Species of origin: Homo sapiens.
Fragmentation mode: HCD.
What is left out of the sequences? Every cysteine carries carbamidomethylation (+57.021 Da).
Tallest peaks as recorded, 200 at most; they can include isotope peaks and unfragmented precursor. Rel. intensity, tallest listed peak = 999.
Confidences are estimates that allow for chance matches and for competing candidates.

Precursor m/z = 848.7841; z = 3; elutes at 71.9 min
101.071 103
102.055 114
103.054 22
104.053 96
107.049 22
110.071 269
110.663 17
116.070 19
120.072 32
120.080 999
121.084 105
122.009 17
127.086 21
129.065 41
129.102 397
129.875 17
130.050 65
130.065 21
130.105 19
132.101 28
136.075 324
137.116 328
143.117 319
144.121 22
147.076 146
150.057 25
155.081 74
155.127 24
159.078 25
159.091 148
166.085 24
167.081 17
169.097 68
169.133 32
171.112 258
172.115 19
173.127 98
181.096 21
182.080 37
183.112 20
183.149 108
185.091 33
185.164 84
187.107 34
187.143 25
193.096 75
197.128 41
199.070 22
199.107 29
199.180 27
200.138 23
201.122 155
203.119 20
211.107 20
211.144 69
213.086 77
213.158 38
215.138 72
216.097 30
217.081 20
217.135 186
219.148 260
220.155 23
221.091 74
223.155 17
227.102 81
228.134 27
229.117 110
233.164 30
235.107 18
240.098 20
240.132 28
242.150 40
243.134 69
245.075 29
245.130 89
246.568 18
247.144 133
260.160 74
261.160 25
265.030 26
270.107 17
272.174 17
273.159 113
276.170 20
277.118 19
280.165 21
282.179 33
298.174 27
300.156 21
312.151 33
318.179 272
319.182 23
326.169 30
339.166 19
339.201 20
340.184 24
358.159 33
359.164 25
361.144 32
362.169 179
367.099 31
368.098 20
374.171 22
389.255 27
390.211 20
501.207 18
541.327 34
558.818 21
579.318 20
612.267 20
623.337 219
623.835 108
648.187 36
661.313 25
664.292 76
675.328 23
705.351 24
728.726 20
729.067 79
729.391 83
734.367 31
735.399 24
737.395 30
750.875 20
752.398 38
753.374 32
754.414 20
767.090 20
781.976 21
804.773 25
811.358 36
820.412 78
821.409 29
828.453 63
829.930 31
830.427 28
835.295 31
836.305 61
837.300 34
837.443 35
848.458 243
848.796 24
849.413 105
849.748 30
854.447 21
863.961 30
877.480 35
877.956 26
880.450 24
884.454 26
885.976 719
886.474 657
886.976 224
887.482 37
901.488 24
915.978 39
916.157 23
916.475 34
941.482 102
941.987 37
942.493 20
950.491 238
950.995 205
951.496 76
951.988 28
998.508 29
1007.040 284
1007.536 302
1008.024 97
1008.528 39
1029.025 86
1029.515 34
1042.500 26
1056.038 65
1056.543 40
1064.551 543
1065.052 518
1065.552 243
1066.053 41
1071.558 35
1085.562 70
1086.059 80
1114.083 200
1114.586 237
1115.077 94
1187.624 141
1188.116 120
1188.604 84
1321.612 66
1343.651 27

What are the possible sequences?
AVFVDLEPTVIDEIRNGPYRQL
P(correct): 99%

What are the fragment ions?
immonium Q at 101.071 | immonium E at 102.055 | immonium F at 120.080 | immonium F 13C at 121.084 | int(GP-CO) at 127.086 | y1+ at 132.101 | immonium Y at 136.075 | a2+ at 143.117 | a2+ 13C at 144.121 | int(GP) at 155.081 | b2+ at 171.112 | b2+ 13C at 172.115 | int(TV-CO) at 173.127 | int(PT-H2O) at 181.096 | int(TV-H2O) at 183.112 | int(VI-CO) at 185.164 | int(PT) at 199.107 | int(TV) at 201.122 | int(VI) at 213.158 | int(DE-CO) at 217.081 | int(VF-CO) at 219.148 | int(EP) at 227.102 | int(DL) at 229.117 | y2-H2O+ at 242.150 | y2-NH3+ at 243.134 | int(DE) at 245.075 | int(VF) at 247.144 | y2+ at 260.160 | int(PTV-H2O) at 280.165 | int(PTV) at 298.174 | b3+ at 318.179 | b3+ 13C at 319.182 | int(LEP) at 340.184 | int(DLE) at 358.159 | int(FVD) at 362.169 | y9++ at 558.818 | y4+ at 579.318 | y10++ at 623.337 | y10++ 13C at 623.835 | y12++ at 737.395 | y14-H2O++ at 828.453 | y14++ at 837.443 | y15++ at 885.976 | y15++ 13C at 886.474 | y15++ 13C2 at 886.976 | y15++ 13C3 at 887.482 | y16-H2O++ at 941.482 | y16-H2O++ 13C at 941.987 | y16-H2O++ 13C2 at 942.493 | y16++ at 950.491 | y16++ 13C at 950.995 | y16++ 13C2 at 951.496 | y17++ at 1007.040 | y17++ 13C at 1007.536 | b19-H2O++ at 1056.038 | b19-H2O++ 13C at 1056.543 | y18++ at 1064.551 | y18++ 13C at 1065.052 | y18++ 13C2 at 1065.552 | y18++ 13C3 at 1066.053 | b10+ at 1071.558 | y19++ at 1114.083 | y19++ 13C at 1114.586 | y20++ at 1187.624 | y20++ 13C at 1188.116 | y11-NH3+ at 1343.651

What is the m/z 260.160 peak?
The annotation at m/z 260.160 is y2+, which stands for the last 2 residues (QL), charge 1+.

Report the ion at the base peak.
The ion at m/z 120.080 is immonium F, corresponding to the immonium ion of phenylalanine.